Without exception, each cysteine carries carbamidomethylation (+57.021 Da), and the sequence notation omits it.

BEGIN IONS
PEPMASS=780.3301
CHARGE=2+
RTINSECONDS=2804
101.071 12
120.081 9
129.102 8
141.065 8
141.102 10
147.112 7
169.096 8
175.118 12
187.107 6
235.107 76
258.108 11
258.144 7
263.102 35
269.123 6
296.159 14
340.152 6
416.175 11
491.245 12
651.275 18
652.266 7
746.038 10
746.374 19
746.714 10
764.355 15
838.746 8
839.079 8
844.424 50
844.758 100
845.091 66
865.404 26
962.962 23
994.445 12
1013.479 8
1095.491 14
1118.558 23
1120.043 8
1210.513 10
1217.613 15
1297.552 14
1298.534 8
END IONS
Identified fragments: 147.112 = y1; 491.245 = y4; 651.275 = y5; 764.355 = y6; 865.404 = y7; 994.445 = y8; 1095.491 = y9; 1210.513 = y10; 1297.552 = y11; 263.102 = b2; 129.102 = y1-H2O; 258.144 = y2-NH3; 235.107 = a2; 101.071 = imm Q; 120.081 = imm F
Assignment: DFSN(deam)TETLCSEQK, high
Formula: C63H98N16O28S | Mass error: -0.0 ppm | Intensity explained: 38% | Bonds covered: 9 of 12 | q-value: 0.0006 | Precursor neutral mass: 1558.646 Da | Stretches of unproven order: D1-F2, S10-Q12

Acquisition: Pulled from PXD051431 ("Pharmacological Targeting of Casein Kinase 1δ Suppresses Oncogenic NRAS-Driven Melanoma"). Derived from Homo sapiens. Sample details: material: cells; treatment: bait: FLAG-S-USP46; extract: tandem affinity purification (anti-FLAG then S-protein). The proteins were cleaved with trypsin. The measurements used Q Exactive as the mass spectrometer and HCD for fragmentation.